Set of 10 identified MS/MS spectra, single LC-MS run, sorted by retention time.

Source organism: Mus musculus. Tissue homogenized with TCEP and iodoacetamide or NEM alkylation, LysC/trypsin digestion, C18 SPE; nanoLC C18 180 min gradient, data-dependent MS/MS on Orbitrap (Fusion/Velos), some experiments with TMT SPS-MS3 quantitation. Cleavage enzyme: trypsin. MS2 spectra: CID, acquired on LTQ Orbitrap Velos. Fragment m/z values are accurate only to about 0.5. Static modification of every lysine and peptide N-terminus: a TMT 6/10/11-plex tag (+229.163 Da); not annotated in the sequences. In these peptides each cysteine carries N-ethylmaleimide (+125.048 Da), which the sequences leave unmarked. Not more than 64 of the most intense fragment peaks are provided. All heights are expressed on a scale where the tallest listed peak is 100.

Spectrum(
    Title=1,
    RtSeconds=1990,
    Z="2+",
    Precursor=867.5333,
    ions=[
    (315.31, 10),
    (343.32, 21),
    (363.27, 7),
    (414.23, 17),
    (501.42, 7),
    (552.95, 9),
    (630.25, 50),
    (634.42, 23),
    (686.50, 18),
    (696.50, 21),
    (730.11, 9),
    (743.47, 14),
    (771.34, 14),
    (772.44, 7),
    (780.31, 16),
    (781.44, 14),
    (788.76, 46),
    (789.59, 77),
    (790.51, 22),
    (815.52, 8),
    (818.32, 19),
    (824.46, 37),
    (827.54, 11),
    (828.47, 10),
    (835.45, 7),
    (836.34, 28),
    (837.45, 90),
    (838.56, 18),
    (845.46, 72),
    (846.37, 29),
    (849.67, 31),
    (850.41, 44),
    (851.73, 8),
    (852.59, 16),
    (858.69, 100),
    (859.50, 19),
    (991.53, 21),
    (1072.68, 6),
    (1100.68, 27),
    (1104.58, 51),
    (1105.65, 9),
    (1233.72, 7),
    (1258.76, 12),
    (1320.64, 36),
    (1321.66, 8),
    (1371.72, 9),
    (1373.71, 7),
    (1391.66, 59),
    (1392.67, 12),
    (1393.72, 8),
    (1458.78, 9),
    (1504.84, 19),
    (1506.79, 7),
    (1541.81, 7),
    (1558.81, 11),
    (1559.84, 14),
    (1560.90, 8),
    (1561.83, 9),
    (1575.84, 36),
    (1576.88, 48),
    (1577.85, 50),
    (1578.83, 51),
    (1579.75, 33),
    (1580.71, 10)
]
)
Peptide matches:
#1 IASELKGTISTR (prob. 99%)
Precursor error: +3.9 ppm | Neutral mass: 1733.052 Da | Residues the ladder does not order: G7-T8
Matched peaks: 315.31 is a1; 343.32 is b1; 363.27 is y3; 414.23 is b2; 501.42 is b3; 552.95 is y8++; 630.25 is b4; 634.42 is y6; 686.50 is b9++; 696.50 is y11++; 730.11 is b10++; 743.47 is b5; 858.69 is parent-H2O++; 991.53 is y7; 1072.68 is a6; 1100.68 is b6; 1104.58 is y8; 1105.65 is y8 isotope; 1233.72 is y9; 1258.76 is b8; 1320.64 is y10; 1321.66 is y10 isotope; 1371.72 is b9; 1373.71 is y11-H2O; 1391.66 is y11; 1392.67 is y11 isotope; 1458.78 is b10; 1541.81 is b11-H2O; 1559.84 is b11; 1560.90 is b11 isotope

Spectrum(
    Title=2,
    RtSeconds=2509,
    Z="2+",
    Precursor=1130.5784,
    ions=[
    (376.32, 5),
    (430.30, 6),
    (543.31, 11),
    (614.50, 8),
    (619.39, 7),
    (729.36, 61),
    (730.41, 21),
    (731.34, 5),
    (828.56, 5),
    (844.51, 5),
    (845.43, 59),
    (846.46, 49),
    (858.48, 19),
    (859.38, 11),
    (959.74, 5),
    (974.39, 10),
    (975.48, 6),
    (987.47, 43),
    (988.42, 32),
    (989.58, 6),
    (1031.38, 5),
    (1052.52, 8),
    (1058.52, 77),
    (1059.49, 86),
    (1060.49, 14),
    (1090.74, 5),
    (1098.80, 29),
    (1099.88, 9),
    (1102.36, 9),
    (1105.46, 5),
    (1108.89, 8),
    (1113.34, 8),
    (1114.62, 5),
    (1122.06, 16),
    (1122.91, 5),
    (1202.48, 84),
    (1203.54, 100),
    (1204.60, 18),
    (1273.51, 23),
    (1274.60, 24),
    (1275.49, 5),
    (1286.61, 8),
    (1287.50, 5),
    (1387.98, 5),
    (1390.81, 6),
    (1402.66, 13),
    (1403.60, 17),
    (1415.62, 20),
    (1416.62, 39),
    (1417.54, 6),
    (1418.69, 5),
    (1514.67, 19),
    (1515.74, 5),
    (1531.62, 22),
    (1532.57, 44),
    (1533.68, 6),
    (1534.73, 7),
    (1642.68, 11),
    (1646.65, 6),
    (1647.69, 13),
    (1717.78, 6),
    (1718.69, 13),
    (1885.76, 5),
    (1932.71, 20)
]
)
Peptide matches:
#1 VTLADEEAPMEPENEK (prob. 99%)
Precursor error: +3.4 ppm | Neutral mass: 2259.142 Da | Residues the ladder does not order: V1-T2, P12-E13, N14-E15
Matched peaks: 376.32 is y1; 430.30 is b2; 543.31 is b3; 614.50 is b4; 619.39 is y3; 729.36 is b5; 730.41 is b5 isotope; 845.43 is y5; 858.48 is b6; 974.39 is y6; 975.48 is y6 isotope; 987.47 is b7; 988.42 is b7 isotope; 1058.52 is b8; 1105.46 is y7; 1202.48 is y8; 1273.51 is y9; 1286.61 is b10; 1287.50 is b10 isotope; 1402.66 is y10; 1415.62 is b11; 1514.67 is y11-NH3; 1515.74 is y11-NH3 isotope; 1531.62 is y11; 1646.65 is y12; 1717.78 is y13

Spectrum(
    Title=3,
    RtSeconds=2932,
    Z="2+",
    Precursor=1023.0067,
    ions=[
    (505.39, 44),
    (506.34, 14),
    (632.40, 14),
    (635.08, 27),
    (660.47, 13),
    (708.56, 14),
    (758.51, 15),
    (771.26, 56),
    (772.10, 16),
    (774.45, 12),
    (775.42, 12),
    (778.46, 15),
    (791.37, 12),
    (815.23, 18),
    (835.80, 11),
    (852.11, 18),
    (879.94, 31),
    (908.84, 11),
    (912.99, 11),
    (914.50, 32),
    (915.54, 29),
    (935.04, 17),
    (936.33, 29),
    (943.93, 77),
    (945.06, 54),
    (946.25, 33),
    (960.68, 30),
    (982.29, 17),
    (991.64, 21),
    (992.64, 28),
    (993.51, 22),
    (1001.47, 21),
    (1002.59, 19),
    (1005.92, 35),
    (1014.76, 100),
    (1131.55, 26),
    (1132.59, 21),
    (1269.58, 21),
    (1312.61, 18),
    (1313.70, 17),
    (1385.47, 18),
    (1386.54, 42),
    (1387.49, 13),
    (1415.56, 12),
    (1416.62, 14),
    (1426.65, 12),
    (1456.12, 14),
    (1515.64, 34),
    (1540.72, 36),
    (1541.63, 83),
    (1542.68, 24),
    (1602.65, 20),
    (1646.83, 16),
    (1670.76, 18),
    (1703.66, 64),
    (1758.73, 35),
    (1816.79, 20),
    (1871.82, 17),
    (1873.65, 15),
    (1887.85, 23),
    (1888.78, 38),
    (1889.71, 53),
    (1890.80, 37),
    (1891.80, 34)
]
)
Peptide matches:
#1 LTSENCEHFVNELR (prob. 90%)
Precursor error: +5.0 ppm | Neutral mass: 2043.999 Da | Residues the ladder does not order: T2-E4, C6-E7, V10-R14
Matched peaks: 632.40 is a4; 635.08 is b8++; 660.47 is b4; 708.56 is b9++; 774.45 is b5; 852.11 is y13++; 914.50 is y7; 1131.55 is b7; 1132.59 is b7 isotope; 1385.47 is y10; 1415.56 is b9

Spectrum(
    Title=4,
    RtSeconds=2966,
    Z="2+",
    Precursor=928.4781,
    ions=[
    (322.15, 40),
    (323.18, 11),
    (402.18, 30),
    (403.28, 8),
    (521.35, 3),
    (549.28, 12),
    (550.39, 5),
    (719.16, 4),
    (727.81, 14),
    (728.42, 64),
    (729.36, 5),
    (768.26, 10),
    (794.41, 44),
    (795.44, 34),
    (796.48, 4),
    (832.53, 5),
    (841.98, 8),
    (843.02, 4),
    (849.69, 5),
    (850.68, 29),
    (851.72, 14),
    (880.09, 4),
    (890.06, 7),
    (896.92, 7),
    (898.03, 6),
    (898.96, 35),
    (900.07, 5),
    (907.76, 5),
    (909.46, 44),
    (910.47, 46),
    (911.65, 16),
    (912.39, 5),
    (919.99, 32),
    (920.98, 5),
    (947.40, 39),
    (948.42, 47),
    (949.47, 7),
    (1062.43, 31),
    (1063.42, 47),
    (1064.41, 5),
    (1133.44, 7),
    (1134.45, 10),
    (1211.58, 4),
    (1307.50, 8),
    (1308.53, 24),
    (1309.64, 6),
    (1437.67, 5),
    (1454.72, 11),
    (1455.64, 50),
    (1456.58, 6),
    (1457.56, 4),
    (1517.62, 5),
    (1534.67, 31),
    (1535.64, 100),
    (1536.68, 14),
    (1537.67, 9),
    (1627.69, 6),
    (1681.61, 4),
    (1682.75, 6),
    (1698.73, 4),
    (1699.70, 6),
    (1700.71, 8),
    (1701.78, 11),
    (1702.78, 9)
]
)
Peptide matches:
#1 GDFPWDDKDFR (prob. 99%)
Precursor error: +5.9 ppm | Neutral mass: 1854.942 Da | Residues the ladder does not order: G1-D2, P4-D6, K8-D9, F10-R11
Matched peaks: 322.15 is y2; 402.18 is b2; 403.28 is b2 isotope; 521.35 is a3; 549.28 is b3; 550.39 is b3 isotope; 727.81 is y9++; 794.41 is y4; 909.46 is y5; 947.40 is b6; 1062.43 is b7; 1307.50 is y8; 1437.67 is y9-NH3; 1454.72 is y9; 1517.62 is b9-NH3; 1534.67 is b9

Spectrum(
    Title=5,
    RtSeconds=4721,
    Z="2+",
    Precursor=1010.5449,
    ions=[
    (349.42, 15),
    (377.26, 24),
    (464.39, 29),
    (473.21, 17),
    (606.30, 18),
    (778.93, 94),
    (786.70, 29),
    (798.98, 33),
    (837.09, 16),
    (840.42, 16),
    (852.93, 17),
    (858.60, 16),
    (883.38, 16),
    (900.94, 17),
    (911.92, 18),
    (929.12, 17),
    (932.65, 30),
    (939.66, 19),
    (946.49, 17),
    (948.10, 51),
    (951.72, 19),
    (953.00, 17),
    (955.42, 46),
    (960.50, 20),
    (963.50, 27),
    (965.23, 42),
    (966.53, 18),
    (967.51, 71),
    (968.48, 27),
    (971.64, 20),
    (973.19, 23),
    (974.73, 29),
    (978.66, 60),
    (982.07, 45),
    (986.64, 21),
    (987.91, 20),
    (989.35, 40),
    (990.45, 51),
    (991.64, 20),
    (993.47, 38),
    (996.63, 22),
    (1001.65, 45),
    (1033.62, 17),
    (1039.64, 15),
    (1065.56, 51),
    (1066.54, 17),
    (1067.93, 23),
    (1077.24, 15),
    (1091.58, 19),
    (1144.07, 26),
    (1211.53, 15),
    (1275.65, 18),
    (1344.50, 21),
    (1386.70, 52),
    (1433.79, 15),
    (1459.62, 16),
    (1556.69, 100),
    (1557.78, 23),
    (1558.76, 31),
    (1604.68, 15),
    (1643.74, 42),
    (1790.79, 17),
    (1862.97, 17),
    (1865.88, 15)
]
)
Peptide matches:
#1 FSPPSPLPQAVFSSSSR (prob. 99%)
Precursor error: +6.1 ppm | Neutral mass: 2019.075 Da | Residues the ladder does not order: P4-S5, P6-L7, P8-Q9, A10-R17
Matched peaks: 349.42 is y3 or a1; 377.26 is b1; 464.39 is b2; 778.93 is y15++; 840.42 is y8; 955.42 is b7; 1001.65 is parent-H2O++; 1065.56 is y10; 1066.54 is y10 isotope; 1275.65 is y12; 1459.62 is y14; 1556.69 is y15; 1557.78 is y15 isotope; 1643.74 is y16

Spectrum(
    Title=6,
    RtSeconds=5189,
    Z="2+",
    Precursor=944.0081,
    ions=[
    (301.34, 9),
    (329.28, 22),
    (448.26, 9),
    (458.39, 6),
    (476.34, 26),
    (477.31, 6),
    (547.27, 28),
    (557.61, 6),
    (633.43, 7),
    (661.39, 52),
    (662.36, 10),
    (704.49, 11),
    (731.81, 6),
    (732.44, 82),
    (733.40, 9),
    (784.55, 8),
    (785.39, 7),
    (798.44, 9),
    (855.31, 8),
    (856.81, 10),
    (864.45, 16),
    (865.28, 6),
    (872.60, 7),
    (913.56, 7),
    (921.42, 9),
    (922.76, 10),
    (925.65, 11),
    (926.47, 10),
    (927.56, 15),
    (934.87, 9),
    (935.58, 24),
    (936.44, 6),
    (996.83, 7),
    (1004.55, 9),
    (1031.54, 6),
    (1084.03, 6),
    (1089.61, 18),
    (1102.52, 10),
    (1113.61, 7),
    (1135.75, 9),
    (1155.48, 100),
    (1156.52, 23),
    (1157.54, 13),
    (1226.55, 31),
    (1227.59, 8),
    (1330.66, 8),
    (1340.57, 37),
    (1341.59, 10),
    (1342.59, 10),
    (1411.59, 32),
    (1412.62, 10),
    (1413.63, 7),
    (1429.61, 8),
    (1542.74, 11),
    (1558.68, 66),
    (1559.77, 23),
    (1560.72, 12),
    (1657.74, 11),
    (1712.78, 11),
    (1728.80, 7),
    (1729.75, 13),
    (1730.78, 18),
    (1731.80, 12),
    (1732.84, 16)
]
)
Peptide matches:
#1 VFANAPDSACVIGLR (prob. 99%)
Precursor error: +4.9 ppm | Neutral mass: 1886.002 Da | Residues the ladder does not order: P6-S8, G13-L14
Matched peaks: 329.28 is b1; 448.26 is a2; 458.39 is y4; 476.34 is b2; 477.31 is b2 isotope; 547.27 is b3; 633.43 is a4; 661.39 is b4; 662.36 is b4 isotope; 732.44 is b5; 733.40 is b5 isotope; 785.39 is y6; 934.87 is parent-H2O++; 1031.54 is b8; 1102.52 is b9; 1155.48 is y10; 1156.52 is y10 isotope; 1226.55 is y11; 1227.59 is y11 isotope; 1330.66 is b10; 1340.57 is y12; 1341.59 is y12 isotope; 1411.59 is y13; 1429.61 is b11; 1542.74 is b12; 1558.68 is y14; 1559.77 is y14 isotope; 1712.78 is b14

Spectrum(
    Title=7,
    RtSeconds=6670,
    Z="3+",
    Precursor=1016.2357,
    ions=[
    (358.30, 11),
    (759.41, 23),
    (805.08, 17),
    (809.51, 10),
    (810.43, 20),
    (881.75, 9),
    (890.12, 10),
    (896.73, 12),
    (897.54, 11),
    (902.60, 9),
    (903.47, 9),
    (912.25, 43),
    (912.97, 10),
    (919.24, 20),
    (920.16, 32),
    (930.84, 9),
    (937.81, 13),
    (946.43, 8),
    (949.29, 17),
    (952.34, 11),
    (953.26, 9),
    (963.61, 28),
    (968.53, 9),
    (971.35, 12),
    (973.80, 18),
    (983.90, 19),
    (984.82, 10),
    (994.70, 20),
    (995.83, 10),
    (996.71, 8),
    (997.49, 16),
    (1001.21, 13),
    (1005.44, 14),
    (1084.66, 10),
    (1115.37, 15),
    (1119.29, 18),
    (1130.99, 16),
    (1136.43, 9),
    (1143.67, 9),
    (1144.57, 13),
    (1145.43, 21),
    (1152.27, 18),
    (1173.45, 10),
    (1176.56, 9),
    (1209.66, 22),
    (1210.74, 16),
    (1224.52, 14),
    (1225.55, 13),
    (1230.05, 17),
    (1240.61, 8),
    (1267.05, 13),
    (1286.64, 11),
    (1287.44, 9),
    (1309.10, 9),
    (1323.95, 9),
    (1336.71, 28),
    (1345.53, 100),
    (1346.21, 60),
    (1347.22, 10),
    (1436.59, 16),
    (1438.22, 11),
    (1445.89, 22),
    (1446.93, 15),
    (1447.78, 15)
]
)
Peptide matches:
#1 QPLLEACDTLRQDLVTHGINVK (prob. 99%)
Precursor error: +5.4 ppm | Neutral mass: 3045.685 Da | Residues the ladder does not order: P2-L3, L4-E5, A6-D8, T9-L10, R11-D13, L14-V15, T16-H17, V21-K22
Matched peaks: 358.30 is b1 or y1-H2O; 759.41 is y5; 805.08 is y12++; 810.43 is b5; 912.25 is y14++; 997.49 is y7; 1119.29 is y17++; 1144.57 is b17++; 1173.45 is b18++; 1209.66 is y9; 1210.74 is y9 isotope; 1224.52 is b8; 1225.55 is b8 isotope; 1230.05 is b19++; 1240.61 is y19++; 1286.64 is b20++; 1345.53 is y21++

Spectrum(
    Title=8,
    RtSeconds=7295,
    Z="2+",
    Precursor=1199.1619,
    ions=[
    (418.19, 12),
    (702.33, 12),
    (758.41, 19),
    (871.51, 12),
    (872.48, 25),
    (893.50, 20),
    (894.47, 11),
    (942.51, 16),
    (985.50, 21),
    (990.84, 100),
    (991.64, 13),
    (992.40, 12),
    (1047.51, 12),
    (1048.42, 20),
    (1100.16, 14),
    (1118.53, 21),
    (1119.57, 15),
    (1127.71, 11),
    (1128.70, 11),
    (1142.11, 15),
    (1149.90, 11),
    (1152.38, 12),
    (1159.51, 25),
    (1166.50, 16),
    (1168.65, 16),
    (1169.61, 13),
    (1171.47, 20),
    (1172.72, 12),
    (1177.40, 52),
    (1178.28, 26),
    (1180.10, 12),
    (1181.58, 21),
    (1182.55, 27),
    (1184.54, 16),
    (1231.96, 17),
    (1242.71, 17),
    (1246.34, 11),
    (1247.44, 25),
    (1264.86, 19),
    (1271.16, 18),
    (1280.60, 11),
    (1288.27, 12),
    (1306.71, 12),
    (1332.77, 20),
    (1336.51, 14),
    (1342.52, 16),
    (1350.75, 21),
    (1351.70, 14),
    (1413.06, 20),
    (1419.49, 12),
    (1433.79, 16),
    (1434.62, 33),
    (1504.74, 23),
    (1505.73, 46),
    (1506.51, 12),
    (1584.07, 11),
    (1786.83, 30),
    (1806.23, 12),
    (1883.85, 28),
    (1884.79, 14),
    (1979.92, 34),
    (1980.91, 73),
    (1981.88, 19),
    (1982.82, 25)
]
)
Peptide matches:
#1 TSPPPAIATTIAMTLGNDLQR (prob. 90%)
Precursor error: +6.5 ppm | Neutral mass: 2396.309 Da | Residues the ladder does not order: T1-S2, P3-I7, M13-L15, G16-R21
Matched peaks: 418.19 is b2; 702.33 is y6; 893.50 is b7; 894.47 is b7 isotope; 990.84 is y19++; 1047.51 is y9; 1118.53 is y10; 1119.57 is y10 isotope; 1166.50 is b10; 1332.77 is b12-H2O or y12; 1350.75 is b12; 1351.70 is b12 isotope; 1433.79 is y13; 1504.74 is y14; 1979.92 is y19

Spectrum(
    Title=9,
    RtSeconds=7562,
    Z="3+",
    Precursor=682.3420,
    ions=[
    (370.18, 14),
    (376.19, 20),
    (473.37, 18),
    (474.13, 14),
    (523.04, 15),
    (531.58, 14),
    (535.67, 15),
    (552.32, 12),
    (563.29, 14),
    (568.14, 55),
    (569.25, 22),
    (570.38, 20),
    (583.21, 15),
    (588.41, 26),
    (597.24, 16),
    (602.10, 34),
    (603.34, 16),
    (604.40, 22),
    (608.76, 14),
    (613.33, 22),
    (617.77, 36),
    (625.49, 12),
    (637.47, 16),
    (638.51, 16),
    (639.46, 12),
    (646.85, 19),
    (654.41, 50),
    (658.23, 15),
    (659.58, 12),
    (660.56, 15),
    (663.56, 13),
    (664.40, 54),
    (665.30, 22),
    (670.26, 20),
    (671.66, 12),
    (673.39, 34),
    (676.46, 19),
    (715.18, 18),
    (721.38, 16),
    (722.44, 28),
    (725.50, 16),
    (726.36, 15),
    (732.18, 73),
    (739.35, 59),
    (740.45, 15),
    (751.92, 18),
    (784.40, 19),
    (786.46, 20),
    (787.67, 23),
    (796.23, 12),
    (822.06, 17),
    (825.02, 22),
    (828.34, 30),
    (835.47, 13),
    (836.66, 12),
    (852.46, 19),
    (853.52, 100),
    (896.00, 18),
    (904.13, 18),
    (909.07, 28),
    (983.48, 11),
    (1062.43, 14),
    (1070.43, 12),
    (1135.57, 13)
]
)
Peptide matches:
#1 CLGSLFSMLHQACR (prob. 99%)
Precursor error: +7.1 ppm | Neutral mass: 2044.004 Da | Residues the ladder does not order: C1-S4, C13-R14
Matched peaks: 535.67 is y8++; 597.24 is b8++; 602.10 is y4; 676.46 is parent-H2O+++; 715.18 is b4; 722.44 is b10++; 739.35 is y5; 740.45 is y5 isotope; 786.46 is b11++; 822.06 is b12++; 828.34 is b5; 852.46 is y6; 983.48 is y7; 1062.43 is b7; 1070.43 is y8

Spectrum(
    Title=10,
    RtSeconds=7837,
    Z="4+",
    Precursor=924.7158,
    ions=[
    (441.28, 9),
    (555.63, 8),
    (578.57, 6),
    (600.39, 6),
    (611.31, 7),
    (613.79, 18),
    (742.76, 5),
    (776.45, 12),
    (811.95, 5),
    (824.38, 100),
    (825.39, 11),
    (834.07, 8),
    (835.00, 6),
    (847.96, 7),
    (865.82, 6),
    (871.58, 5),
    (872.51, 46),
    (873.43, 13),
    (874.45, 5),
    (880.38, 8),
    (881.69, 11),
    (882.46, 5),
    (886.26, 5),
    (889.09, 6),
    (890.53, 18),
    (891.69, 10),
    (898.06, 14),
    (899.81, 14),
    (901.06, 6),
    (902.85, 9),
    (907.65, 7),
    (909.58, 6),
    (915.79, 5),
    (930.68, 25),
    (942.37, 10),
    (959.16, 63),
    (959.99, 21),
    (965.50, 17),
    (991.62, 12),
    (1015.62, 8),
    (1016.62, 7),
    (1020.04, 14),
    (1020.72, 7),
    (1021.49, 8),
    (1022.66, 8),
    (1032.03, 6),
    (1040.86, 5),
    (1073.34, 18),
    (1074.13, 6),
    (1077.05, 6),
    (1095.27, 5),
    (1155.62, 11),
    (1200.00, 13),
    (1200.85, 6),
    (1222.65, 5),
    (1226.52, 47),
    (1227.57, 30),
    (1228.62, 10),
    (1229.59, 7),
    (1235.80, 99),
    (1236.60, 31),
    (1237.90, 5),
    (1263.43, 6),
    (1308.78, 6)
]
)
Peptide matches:
#1 CATELPWAPDLDLGPDPSLSQDPGAAALHDLR (prob. 90%)
Precursor error: +5.4 ppm | Neutral mass: 3694.834 Da | Residues the ladder does not order: C1-L5, P6-W7, P9-L11, P15-D22, P23-R32
Matched peaks: 824.38 is y16++ or y24+++; 834.07 is b12++; 872.51 is b5; 873.43 is b5 isotope; 890.53 is b13++; 930.68 is y18++; 942.37 is y27+++; 959.16 is y19++; 1015.62 is y20++; 1020.72 is y10; 1073.34 is y21++; 1155.62 is b7; 1226.52 is b8; 1227.57 is b8 isotope; 1235.80 is y24++